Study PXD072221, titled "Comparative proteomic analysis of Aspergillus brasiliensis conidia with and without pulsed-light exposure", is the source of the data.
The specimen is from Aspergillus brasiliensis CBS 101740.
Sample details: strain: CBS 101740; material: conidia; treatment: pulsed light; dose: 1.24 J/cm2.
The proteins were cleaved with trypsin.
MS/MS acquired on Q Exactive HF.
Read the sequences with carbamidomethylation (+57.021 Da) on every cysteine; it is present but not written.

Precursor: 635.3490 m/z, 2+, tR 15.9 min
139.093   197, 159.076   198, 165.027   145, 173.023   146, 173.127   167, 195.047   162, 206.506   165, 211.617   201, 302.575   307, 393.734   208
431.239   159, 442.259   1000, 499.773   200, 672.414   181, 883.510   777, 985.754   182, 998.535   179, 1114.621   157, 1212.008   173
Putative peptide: ASIDPNKIQQR (confidence 99%)
PTMs: none
Backbone bonds with an ion: 6 of 10
Source protein: Bactericidal permeability-increasing protein (ASPBRDRAFT_136066, A0A1L9U708)
Residues: 110-120
Organism: Aspergillus brasiliensis
Residues whose order the peaks leave open: A1-S2, K7-I8, Q9-R11
Matched peaks: 159.076: b2, 393.734: y6^2, 431.239: y3, 442.259: y7^2, 499.773: y8^2, 672.414: y5, 883.510: y7, 998.535: y8